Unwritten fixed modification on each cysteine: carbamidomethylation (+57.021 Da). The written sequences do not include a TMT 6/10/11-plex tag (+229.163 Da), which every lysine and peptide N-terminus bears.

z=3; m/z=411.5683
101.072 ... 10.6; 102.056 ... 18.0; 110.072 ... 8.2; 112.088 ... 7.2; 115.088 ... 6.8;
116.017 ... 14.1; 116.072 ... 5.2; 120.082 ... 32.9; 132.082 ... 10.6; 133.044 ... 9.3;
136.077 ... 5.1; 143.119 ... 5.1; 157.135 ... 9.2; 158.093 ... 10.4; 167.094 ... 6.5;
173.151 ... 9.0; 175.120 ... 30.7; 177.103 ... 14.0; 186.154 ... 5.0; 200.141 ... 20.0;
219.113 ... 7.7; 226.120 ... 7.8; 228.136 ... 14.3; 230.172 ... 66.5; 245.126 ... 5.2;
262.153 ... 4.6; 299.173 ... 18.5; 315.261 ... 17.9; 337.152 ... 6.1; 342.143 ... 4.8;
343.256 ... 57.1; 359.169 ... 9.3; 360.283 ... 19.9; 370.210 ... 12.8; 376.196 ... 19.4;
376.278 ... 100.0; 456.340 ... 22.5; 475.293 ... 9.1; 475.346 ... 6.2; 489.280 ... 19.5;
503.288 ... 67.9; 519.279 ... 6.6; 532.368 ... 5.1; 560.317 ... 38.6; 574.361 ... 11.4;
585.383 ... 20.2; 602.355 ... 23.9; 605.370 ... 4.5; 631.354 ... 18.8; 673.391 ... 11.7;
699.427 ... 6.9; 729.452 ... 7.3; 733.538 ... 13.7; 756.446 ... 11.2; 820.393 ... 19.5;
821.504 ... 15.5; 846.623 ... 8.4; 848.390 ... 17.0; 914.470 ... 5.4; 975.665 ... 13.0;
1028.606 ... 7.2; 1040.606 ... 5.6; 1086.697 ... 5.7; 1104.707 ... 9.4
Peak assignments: immonium R-NH3 (112.088), immonium C(cam) (133.044), y1-NH3 (158.093), y1 (175.120), tag ion (230.172), y2-NH3 (245.126), y2 (262.153), internal-ALN (299.173), a1 (315.261), b1 (343.256), y3-NH3 (359.169), internal-AALN (370.210), y3 (376.196), a2 (475.293), y4 (489.280), b2 (503.288), y5 (560.317), a3 (574.361), b3 (602.355), y6 (631.354), b4 (673.391)
Likeliest peptide: ICVAALNSR
Est. probability: 90%
Modified residues: only the fixed ones
Elemental formula: C49[13C]4H94N15[15N]O15S
Precursor error: -6.4 ppm
Bonds covered: 8 of 8
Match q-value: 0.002
Observed mass: 1231.683 Da

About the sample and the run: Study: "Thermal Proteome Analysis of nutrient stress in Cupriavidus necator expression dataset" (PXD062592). The sample derives from Cupriavidus necator H16. Experimental condition: strain: H16; material: cells. The digest was prepared with trypsin. The peptides were measured on Q Exactive. Where isotope peaks gave a fragment's charge, it was converted to its singly charged m/z.